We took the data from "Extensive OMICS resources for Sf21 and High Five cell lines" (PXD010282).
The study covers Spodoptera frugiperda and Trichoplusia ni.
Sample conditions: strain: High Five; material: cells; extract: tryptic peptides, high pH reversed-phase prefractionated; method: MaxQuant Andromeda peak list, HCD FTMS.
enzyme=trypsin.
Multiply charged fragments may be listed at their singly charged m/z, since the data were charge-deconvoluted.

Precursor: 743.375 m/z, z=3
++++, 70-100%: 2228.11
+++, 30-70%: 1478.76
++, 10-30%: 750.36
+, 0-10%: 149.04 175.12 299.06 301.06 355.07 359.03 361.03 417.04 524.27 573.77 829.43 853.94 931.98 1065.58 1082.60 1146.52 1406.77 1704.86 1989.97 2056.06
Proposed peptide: GDRLEIIERPPSDPEWYR, strong
Mods: none | Elemental formula: C99H150N28O31 | Theoretical neutral mass: 2227.1022 Da | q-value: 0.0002 | Neutral mass: 2227.103 Da | Residues the ladder does not order: G1-D2, R3-E5, I6-R9, P10-D13, P14-E15, W16-Y17
Peak identities:
  175.12 y1
  573.77 y9^2
  750.36 y5
  829.43 y13^2
  1065.58 b9-NH3
  1082.60 b9
  1146.52 y9
  1478.76 b13
  1704.86 b15
  2056.06 y16
  2228.11 p